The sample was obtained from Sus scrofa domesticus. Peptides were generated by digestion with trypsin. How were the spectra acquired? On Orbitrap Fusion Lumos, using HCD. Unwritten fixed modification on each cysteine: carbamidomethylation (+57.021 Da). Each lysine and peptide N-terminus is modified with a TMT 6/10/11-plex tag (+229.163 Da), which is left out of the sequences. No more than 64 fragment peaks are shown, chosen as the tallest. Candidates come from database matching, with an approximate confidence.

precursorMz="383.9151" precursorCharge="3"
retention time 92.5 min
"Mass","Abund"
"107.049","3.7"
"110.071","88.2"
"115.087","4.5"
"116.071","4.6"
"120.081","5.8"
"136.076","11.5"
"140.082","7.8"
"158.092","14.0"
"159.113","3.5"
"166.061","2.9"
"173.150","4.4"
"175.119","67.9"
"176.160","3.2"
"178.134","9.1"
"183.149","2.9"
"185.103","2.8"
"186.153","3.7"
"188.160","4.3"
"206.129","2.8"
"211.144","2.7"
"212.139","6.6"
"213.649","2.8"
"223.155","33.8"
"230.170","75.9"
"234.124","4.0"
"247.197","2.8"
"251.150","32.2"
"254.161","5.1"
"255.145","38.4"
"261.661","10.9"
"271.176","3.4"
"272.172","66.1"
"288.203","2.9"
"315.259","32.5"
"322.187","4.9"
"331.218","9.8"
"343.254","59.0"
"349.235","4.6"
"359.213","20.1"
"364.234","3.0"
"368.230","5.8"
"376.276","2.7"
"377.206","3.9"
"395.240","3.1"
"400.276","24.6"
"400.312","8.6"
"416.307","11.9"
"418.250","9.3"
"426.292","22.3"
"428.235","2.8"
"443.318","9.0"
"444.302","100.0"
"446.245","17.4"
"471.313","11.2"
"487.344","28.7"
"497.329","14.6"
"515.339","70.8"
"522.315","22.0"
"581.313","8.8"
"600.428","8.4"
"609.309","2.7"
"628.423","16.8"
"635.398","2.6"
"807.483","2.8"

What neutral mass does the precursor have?
(m/z − 1.00728) × 3 = 1148.723 Da.

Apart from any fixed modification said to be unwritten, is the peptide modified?
Modifications to report: none.

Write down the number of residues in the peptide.
The peptide is 8 residues long.

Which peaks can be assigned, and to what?
- 175.119: y1 +R
- 272.172: y2 +P
- 522.315: y4 +HL
- 261.661: y4++
- 635.398: y5 +L
- 807.483: y7 +TA
- 343.254: b1 +I
- 444.302: b2 +T
- 515.339: b3 +A
- 628.423: b4 +L
- 158.092: y1-NH3
- 254.161: y2-H2O
- 255.145: y2-NH3
- 368.230: y3-NH3
- 395.240: y7-H2O++
- 426.292: b2-H2O
- 497.329: b3-H2O
- 315.259: a1
- 416.307: a2
- 487.344: a3
- 600.428: a4
- 183.149: LP-CO internal
- 211.144: LP internal
- 223.155: LH-CO internal
- 251.150: LH internal
- 322.187: ALH internal
- 364.234: LHL internal
- 110.071: immonium H
- 230.170: intact tag

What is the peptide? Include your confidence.
ITALHLPR
Match probability: 99%

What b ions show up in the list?
b1, b2, b3 and b4.

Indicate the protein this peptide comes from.
Serpin domain-containing protein (A0A8D0PGG6), residues 351 to 358 (other genes whose proteins hold it: 23).

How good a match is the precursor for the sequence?
The deviation from the calculated m/z of 383.9150 is +0.2 ppm.

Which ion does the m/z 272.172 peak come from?
The signal at m/z 272.172 is annotated y2: the last 2 residues (PR), charge 1+.